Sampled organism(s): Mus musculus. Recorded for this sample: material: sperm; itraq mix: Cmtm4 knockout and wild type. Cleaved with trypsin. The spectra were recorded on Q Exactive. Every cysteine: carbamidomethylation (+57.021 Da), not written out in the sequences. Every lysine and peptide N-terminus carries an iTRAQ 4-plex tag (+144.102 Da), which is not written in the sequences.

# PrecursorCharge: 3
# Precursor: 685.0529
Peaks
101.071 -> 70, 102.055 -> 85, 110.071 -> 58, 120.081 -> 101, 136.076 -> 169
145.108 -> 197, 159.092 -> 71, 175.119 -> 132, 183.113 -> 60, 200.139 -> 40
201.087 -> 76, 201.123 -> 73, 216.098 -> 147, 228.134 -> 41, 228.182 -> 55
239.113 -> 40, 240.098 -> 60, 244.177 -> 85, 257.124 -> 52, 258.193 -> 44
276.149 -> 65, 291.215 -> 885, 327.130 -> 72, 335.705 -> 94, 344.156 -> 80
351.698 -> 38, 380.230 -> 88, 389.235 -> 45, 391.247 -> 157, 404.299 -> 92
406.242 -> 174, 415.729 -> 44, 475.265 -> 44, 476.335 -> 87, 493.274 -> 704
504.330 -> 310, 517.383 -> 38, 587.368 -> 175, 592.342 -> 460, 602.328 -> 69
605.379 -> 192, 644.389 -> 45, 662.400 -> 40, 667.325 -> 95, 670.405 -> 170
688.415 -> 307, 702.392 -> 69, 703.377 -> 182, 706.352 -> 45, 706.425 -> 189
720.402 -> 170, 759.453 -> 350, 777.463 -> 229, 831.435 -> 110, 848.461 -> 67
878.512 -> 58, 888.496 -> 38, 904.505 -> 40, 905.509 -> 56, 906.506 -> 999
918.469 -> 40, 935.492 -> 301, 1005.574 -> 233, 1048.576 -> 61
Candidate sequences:
1. VFLTTAEVISQQVSDK (0.99)
Formula: C86[13C]6H153N21[15N]2O29 | Mass error: +1.1 ppm | From protein: NADP-dependent malic enzyme (Me1, P06801) | Residues: 477-492 | Taxon: Mus musculus | Order not fixed by the main ion series: none
Explained peaks: 101.07 is imm Q; 102.06 is imm E; 120.08 is imm F; 145.11 is cleaved tag; 183.11 is internal IS-H2O; 200.14 is internal QV-CO; 201.09 is internal AE; 201.12 is internal IS; 216.10 is internal SQ; 228.13 is internal QV; 244.18 is b_1; 257.12 is internal QQ; 291.22 is y_1; 344.16 is internal SQQ; 351.70 is y_5-H2O^2; 391.25 is b_2; 406.24 is y_2; 415.73 is y_6-H2O^2; 475.27 is y_3-H2O; 476.34 is a_3; 493.27 is y_3; 504.33 is b_3; 587.37 is b_4-H2O; 592.34 is y_4; 605.38 is b_4; 688.42 is b_5-H2O; 702.39 is y_5-H2O; 703.38 is y_5-NH3; 706.43 is b_5; 720.40 is y_5; 759.45 is b_6-H2O; 777.46 is b_6; 831.44 is y_6-NH3; 848.46 is y_6; 878.51 is a_7; 888.50 is b_7-H2O; 906.51 is b_7; 918.47 is y_7-NH3; 935.49 is y_7; 1005.57 is b_8; 1048.58 is y_8